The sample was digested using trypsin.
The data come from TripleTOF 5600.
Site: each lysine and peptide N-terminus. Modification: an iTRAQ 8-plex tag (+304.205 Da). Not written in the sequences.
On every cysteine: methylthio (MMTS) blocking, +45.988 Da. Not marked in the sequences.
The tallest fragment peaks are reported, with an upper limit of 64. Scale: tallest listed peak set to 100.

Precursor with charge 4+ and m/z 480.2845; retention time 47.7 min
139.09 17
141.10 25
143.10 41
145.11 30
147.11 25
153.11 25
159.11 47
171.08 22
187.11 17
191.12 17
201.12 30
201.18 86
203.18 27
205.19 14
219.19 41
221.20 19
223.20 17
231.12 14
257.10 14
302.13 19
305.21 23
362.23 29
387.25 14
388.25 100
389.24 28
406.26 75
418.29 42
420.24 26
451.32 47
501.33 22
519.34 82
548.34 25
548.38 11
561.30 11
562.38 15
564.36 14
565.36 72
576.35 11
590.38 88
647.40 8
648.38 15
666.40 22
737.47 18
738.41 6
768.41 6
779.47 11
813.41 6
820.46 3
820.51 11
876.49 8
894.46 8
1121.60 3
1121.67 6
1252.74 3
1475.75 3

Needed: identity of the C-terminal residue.
Lysine, symbol K.

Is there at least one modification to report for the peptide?
Modifications to report: none.

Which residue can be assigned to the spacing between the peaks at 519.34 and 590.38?
Delta = 71.04; match: alanine (A) (residue mass 71.04).

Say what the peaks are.
590.38 b3, 519.34 b2, 406.26 b1, 565.36 y2, 451.32 y1, 548.34 y2-NH3, 501.33 b2-H2O, 666.40 y3, 1121.60 b8-H2O

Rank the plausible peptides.
TLAFTSVDLTNK (0.99)

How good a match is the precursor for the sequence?
Calculation gives m/z 480.2831, hence an error of +2.9 ppm.

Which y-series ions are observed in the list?
y1, y2 and y3.

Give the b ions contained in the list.
b1, b2 and b3.